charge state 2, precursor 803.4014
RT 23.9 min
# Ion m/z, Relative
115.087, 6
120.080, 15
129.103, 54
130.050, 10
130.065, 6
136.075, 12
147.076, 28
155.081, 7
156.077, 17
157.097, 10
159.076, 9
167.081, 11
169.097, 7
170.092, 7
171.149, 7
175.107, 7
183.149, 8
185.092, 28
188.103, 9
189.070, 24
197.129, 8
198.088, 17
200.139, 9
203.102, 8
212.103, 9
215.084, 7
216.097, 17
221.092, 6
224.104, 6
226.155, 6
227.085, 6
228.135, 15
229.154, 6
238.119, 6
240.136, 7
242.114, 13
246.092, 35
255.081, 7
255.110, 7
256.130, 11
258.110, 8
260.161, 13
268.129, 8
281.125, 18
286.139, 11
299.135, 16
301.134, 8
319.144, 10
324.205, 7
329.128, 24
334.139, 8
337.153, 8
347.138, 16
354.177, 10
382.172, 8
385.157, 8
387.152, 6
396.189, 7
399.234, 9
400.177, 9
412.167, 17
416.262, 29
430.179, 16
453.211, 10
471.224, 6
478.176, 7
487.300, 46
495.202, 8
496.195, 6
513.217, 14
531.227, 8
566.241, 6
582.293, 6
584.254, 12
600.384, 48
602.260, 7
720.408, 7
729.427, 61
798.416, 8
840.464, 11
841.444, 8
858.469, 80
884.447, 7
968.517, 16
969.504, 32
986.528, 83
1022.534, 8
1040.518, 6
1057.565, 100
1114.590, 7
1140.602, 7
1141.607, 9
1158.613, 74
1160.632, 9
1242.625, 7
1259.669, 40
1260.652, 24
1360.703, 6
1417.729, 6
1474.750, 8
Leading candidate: MGGTTTAQEEIARLQ
Match probability: 0.99
Modifications: none
Molecular formula: C65H112N20O25S
Calculated mass: 1604.7828 Da
Mass error: +3.4 ppm
Cleavages seen: 14 of 14
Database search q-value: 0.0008
Protein: OmpA-like domain-containing protein (NITMOv2_2507, A0A0K2GD97)
Residues: 205-219
Organism: Nitrospira moscoviensis
Measured neutral mass: 1604.788 Da
Termini: one end was not made by the enzyme
Residues whose order the peaks leave open: none
Fragment matches:
y1-NH3	130.050
y1	147.076
internal-GT	159.076
internal-TT-CO	175.107
internal-TT-H2O	185.092
b2	189.070
internal-GGT-H2O	198.088
internal-TT	203.102
internal-GGT	216.097
b3	246.092
internal-QE	258.110
y2	260.161
a4	319.144
b4-H2O	329.128
b4	347.138
internal-QEE	387.152
y3-NH3	399.234
y3	416.262
b5-H2O	430.179
y4	487.300
b6-H2O	531.227
y5	600.384
b7-H2O	602.260
y6	729.427
y7-H2O	840.464
y7-NH3	841.444
y7	858.469
y8-H2O	968.517
y8-NH3	969.504
y8	986.528
y9	1057.565
y10-H2O	1140.602
y10-H2O isotope	1141.607
y10	1158.613
y11-NH3	1242.625
y11	1259.669
y12	1360.703
y13	1417.729
y14	1474.750

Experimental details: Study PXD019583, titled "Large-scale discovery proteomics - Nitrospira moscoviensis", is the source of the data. The specimen is from Nitrospira moscoviensis. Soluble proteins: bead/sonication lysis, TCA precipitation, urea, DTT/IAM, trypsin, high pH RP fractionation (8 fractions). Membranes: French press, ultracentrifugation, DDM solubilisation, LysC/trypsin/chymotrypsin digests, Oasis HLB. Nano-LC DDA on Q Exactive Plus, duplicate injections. Sample details: strain: M-1; genome: NZ_CP011801.1; material: cells; medium: NOB mineral salts medium with nitrite; setting: membrane bioreactor, steady state; extract: membrane protein fraction (DDM solubilised). The protease here was chymotrypsin.